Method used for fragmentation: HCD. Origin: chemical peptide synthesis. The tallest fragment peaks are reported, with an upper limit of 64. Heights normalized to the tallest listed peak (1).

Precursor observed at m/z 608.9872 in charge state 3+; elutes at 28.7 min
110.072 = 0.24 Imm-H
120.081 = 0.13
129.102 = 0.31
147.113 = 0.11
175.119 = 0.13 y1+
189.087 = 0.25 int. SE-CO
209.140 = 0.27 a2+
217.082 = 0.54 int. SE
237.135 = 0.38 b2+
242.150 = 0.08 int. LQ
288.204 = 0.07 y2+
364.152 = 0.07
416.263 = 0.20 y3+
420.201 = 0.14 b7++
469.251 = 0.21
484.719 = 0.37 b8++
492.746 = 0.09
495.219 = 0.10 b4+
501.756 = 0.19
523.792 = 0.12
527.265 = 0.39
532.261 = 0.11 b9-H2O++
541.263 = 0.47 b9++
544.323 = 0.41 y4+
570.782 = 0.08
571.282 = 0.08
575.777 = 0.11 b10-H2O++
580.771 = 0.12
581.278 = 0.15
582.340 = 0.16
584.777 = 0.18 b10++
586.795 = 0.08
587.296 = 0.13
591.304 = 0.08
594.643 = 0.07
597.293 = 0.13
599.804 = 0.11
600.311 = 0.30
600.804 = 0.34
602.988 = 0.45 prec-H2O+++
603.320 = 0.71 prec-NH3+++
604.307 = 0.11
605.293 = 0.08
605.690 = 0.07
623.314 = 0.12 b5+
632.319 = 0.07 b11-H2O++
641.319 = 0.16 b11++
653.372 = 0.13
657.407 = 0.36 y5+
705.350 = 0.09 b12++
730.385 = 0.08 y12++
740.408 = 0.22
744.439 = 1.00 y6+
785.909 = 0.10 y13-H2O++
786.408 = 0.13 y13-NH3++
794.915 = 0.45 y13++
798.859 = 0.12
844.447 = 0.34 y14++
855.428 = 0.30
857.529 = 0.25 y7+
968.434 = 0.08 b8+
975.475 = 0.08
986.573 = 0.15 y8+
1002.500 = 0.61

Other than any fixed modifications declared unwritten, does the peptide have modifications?
No.

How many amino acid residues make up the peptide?
It has 15 residues.

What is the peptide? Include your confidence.
HVEEKSEEISLQQLR (confident, 99%)

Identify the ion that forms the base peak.
It is y6+ at m/z 744.439: the last 6 residues (SLQQLR), charge 1+.

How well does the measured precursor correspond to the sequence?
The calculated m/z comes out at 608.9865, for an error of +1.1 ppm.

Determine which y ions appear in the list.
y1, y2, y3, y4, y5, y6, y7, y8, y12, y13 and y14.

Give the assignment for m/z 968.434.
Peak at m/z 968.434, assigned b8+: the first 8 residues (HVEEKSEE), charge 1+.